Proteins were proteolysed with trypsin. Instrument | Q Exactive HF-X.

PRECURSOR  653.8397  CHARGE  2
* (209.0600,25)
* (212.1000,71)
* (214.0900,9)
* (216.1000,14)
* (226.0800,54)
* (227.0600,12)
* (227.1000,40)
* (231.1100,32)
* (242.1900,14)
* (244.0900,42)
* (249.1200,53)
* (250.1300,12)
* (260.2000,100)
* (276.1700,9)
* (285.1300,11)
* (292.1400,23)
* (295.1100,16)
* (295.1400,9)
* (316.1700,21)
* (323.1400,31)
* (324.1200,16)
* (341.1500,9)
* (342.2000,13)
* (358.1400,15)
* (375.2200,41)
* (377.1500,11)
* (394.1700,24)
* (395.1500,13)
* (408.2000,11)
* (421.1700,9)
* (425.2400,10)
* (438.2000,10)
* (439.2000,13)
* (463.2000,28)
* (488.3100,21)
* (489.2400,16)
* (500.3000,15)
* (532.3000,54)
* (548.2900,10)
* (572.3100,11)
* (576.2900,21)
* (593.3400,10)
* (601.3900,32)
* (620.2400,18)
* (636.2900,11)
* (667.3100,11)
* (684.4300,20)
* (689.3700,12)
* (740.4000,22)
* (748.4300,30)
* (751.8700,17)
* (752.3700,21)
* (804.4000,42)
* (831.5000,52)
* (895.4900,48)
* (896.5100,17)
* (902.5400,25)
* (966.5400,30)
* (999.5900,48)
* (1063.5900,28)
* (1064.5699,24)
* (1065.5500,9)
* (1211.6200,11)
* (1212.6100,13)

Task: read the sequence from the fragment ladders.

The precursor at m/z 653.8397, charge 2+, has a neutral mass of 1305.665 Da.

Stepping through the y ions from the C-terminus, beginning from water plus a proton (19.018):
y2 260.2000: +241.1822 = a gap that may be K + L/I (this step gives no order)
y3 375.2200: +115.0200 = D
y4 488.3100: +113.0900 = L/I
y5 601.3900: +113.0800 = L/I
y6 748.4300: +147.0400 = M(+15.99)
y7 895.4900: +147.0600 = F
y8 966.5400: +71.0500 = A
y9 1063.5900: +97.0500 = P
Mass difference, last y ion to MH+: 243.08 = a gap that may be D + Q, or E + N, or G + W (this step gives no order)

b series from the N-terminal end, starting value H+ (1.007):
b2 244.0900: +243.0827 = a gap that may be D + Q, or E + N, or G + W (this step gives no order)
b3 341.1500: +97.0600 = P

That gives (243.0827 Da)PAFM[Oxidation]LLD(241.1822 Da); these steps do not settle the rest. Any L could be I.

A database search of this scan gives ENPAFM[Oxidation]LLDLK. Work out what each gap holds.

243.0827: EN, 243.086 by calculation
241.1822: LK, 241.179 by calculation
The peptide's calculated mass is 1305.664 Da.

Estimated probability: 99%
Interpreted peaks:
260.20: y2
375.22: y3
488.31: y4
601.39: y5
748.43: y6
895.49: y7
966.54: y8
1063.59: y9
532.30: y9^2
244.09: b2
341.15: b3
684.43: y6-64
831.50: y7-64
902.54: y8-64
999.59: y9-64
500.30: y9-64^2
226.08: b2-18
323.14: b3-18
324.12: b3-17
394.17: b4-18
395.15: b4-17
216.10: a2
408.20: int(FM[Oxidation]L)
463.20: int(PAFM[Oxidation])
489.24: int(M[Oxidation]LLD)
576.29: int(PAFM[Oxidation]L)
689.37: int(PAFM[Oxidation]LL)